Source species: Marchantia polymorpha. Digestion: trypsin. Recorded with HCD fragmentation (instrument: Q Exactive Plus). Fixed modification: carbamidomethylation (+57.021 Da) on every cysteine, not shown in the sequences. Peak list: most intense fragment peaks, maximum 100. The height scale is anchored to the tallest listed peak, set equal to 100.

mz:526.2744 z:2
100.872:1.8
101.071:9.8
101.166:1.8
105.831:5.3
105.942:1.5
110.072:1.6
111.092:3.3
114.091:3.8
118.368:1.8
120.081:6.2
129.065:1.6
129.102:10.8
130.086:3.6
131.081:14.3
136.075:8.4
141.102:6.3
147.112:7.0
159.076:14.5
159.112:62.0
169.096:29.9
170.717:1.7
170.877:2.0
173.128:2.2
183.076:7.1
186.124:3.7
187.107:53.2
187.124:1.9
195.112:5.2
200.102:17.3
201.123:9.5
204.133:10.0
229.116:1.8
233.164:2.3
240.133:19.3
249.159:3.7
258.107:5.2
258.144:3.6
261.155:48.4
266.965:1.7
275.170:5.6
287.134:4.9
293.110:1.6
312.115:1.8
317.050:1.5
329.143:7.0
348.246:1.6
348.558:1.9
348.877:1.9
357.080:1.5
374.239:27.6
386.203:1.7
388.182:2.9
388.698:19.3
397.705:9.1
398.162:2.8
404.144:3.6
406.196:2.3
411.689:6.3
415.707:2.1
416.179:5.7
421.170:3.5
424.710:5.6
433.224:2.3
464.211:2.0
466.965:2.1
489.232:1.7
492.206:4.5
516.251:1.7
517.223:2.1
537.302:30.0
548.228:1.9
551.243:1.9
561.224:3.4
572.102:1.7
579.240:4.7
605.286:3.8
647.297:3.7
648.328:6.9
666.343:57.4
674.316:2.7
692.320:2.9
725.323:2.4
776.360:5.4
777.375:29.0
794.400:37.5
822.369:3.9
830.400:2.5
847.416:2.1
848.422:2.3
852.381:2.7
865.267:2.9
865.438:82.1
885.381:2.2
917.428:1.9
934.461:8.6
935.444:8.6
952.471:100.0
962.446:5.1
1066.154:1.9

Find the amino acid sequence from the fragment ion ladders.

Precursor m/z = 526.2744, charge = 2+, neutral mass = 1050.534 Da.

y series, read from the C-terminus, starting from water plus a proton (19.018):
y1 147.112: +128.094 = K
y2 204.133: +57.021 = G
y3 261.155: +57.022 = G
y4 374.239: +113.084 = L/I
y5 537.302: +163.063 = Y
y6 666.343: +129.041 = E
y7 794.400: +128.057 = Q
y8 865.438: +71.038 = A
y9 952.471: +87.033 = S
The gap from the last y ion to the whole peptide (MH+) is 99.07, which corresponds to V

b ions in order from the N-terminus, measured from a proton (1.007):
b2 187.107: +186.100 = a gap that could be S + V
b3 258.144: +71.037 = A
b4 386.203: +128.059 = Q

So the match is VSAQEYLGGK, and its mass works out to 1050.535 Da. Note that the steps do not separate L from I.

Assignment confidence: almost certain, 99%
Assignments: 101.07 [imm(Q)], 129.10 [y(1)-H2O+], 130.09 [y(1)-NH3+], 131.08 [internal SA-CO], 136.08 [imm(Y)], 147.11 [y(1)+], 159.08 [internal SA], 159.11 [a(2)+], 169.10 [b(2)-H2O+], 186.12 [y(2)-H2O+], 187.11 [b(2)+], 200.10 [internal AQ], 204.13 [y(2)+], 240.13 [b(3)-H2O+], 258.11 [internal QE], 258.14 [b(3)+], 261.16 [y(3)+], 287.13 [internal SAQ], 293.11 [internal EY], 329.14 [internal AQE], 374.24 [y(4)+], 386.20 [b(4)+], 388.70 [y(7)-H2O++], 397.71 [y(7)++], 406.20 [internal EYL], 416.18 [internal SAQE], 421.17 [internal QEY], 424.71 [y(8)-NH3++], 433.22 [y(8)++], 492.21 [internal AQEY], 537.30 [y(5)+], 648.33 [y(6)-H2O+], 666.34 [y(6)+], 777.38 [y(7)-NH3+], 794.40 [y(7)+], 830.40 [b(8)-H2O+], 865.44 [y(8)+], 934.46 [y(9)-H2O+], 935.44 [y(9)-NH3+], 952.47 [y(9)+]